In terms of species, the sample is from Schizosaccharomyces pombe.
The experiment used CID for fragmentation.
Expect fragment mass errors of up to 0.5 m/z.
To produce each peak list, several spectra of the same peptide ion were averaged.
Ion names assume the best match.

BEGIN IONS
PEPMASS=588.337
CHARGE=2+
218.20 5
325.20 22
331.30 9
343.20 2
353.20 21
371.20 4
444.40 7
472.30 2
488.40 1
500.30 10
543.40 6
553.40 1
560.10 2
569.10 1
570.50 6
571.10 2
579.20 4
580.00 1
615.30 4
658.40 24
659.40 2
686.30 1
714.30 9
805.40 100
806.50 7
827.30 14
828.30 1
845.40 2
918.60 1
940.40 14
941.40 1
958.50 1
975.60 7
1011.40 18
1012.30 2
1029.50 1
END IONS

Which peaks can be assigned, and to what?
218.20 = y2 +AK | 331.30 = y3 +L | 444.40 = y4 +L | 543.40 = y5 +V | 658.40 = y6 +D | 805.40 = y7 +F | 975.60 = y9 +GI | 371.20 = b4 | 353.20 = b4-H2O | 500.30 = b5-H2O | 615.30 = b6-H2O | 714.30 = b7-H2O | 827.30 = b8-H2O | 940.40 = b9-H2O | 343.20 = a4 | 579.20 = prec-H2O^2 | 659.40 = y6+i | 806.50 = y7+i | 828.30 = b8-H2O+i | 941.40 = b9-H2O+i

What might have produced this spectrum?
{"EAGIFDVLLAK": "near certain, 99%"}